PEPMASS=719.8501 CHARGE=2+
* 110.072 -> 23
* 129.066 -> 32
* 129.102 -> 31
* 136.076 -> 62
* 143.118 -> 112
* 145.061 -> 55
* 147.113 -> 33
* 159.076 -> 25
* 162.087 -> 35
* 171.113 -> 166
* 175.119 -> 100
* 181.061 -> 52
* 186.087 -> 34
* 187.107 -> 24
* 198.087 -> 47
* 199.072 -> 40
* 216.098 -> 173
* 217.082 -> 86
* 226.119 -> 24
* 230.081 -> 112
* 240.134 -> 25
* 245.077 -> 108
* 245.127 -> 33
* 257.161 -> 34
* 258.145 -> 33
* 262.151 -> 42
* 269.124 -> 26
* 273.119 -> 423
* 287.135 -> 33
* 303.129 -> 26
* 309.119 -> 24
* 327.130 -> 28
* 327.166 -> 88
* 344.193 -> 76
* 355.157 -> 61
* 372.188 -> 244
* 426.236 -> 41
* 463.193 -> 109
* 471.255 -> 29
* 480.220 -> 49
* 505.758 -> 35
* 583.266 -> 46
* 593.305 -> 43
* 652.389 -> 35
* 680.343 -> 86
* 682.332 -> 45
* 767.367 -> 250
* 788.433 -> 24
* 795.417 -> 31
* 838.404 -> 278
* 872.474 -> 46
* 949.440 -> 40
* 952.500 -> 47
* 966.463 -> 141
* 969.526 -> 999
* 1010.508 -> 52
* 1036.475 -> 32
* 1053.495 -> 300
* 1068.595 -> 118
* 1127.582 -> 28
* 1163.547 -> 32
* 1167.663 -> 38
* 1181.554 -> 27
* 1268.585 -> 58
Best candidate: VASQSQASSLW(diox)SR, probable
Modified residues: dioxidation on W11
Molecular formula: C59H95N19O23
Calculated mass: 1437.6848 Da
Mass error: +0.6 ppm
Intensity explained: 36%
Taxon: Spodoptera frugiperda
Residues whose order the peaks leave open: V1-A2
Marked peaks:
143.118 a2+
171.113 b2+
175.119 y1+
240.134 b3-H2O+
245.127 y2-NH3+
258.145 b3+
262.151 y2+
269.124 int. ASQ-H2O
287.135 int. ASQ
303.129 int. SQS
463.193 y3-NH3+
480.220 y3+
593.305 y4+
680.343 y5+
767.367 y6+
838.404 y7+
949.440 y8-NH3+
966.463 y8+
1036.475 y9-NH3+
1053.495 y9+
1163.547 y10-H2O+
1181.554 y10+
1268.585 y11+

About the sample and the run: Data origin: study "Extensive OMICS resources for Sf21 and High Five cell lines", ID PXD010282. The study covers Spodoptera frugiperda and Trichoplusia ni. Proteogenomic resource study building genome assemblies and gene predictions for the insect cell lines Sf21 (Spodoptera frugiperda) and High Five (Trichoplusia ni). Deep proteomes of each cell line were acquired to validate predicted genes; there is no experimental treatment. Sample details: strain: Sf21; material: cells; extract: tryptic peptides, high pH reversed-phase prefractionated; method: MaxQuant Andromeda peak list, HCD FTMS. Proteins were subjected to digestion with trypsin. Fragments with a clear isotope pattern were recalculated as singly charged ions.